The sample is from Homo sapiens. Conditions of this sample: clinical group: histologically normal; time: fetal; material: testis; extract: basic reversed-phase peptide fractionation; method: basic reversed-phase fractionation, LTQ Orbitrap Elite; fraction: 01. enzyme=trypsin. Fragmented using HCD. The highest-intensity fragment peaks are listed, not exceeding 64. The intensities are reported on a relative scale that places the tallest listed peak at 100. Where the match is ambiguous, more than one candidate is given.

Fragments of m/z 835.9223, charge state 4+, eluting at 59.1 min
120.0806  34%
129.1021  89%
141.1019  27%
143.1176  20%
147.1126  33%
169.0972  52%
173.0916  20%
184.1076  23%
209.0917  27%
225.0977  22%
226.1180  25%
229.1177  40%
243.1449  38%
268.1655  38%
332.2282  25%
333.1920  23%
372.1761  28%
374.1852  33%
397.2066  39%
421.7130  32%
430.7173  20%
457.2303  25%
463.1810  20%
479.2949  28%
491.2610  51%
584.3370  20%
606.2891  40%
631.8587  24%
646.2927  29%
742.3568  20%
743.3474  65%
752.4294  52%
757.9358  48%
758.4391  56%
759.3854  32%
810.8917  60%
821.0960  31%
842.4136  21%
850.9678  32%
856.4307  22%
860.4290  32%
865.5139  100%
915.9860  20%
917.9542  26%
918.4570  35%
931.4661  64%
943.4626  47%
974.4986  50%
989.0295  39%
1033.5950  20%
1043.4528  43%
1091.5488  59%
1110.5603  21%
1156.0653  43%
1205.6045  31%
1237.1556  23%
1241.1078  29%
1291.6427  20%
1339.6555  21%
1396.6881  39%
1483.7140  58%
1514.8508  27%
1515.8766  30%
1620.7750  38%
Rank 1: NKMNGTLTAVESFLTIHSGPEGLSIHDGTWK - confident
PTMs: none
Molecular formula: C147H230N40O47S
Monoisotopic mass: 3339.6558 Da
Taxon: Homo sapiens
Fragment assignments:
- 120.0806: immonium F
- 129.1021: y1-H2O+
- 147.1126: y1+
- 173.0916: int. TA
- 225.0977: int. HS
- 226.1180: b2-NH3+
- 229.1177: int. VE
- 243.1449: b2+
- 333.1920: y2+
- 372.1761: y6++
- 374.1852: b3+
- 397.2066: int. PEGL
- 421.7130: b8-H2O++
- 430.7173: b8++
- 457.2303: b9-H2O++
- 491.2610: y4+
- 606.2891: y5+
- 646.2927: b6+
- 742.3568: y14++
- 743.3474: y6+
- 759.3854: b7+
- 810.8917: y15++
- 842.4136: b8-H2O+
- 856.4307: y7+
- 860.4290: b8+
- 917.9542: y17++
- 918.4570: y17++ M+1
- 931.4661: b9+
- 943.4626: y8+
- 974.4986: y18++
- 1091.5488: y20++
- 1156.0653: y21++
- 1205.6045: y22++
- 1291.6427: y24++
- 1339.6555: y12+
- 1396.6881: y13+
- 1483.7140: y14+
- 1620.7750: y15+